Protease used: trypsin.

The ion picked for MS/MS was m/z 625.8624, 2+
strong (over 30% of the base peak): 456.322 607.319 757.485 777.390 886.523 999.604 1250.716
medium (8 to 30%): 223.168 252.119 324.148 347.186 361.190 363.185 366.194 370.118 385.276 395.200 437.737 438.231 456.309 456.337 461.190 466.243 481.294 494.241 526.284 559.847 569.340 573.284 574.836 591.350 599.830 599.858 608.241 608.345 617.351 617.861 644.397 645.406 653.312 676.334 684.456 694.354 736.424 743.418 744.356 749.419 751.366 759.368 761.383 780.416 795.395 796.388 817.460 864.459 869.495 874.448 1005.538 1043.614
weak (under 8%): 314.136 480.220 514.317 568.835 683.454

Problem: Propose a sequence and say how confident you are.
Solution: NHLELSTPLVK
Confidence: 0.99

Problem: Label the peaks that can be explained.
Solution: b3-H2O at 347.186, y4 at 456.322, a4 at 466.243, b4 at 494.241, y10(2+) at 568.835, b5 at 607.319, prec-NH3(2+) at 617.351, y6 at 644.397, b6-H2O at 676.334, b6 at 694.354, y7 at 757.485, b7-H2O at 777.390, b7 at 795.395, y8-NH3 at 869.495, b8-H2O at 874.448, y8 at 886.523, y9 at 999.604, b9 at 1005.538, prec at 1250.716

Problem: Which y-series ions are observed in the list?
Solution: y4, y6, y7, y8, y9 and y10.

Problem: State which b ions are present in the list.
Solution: b4, b5, b6, b7 and b9.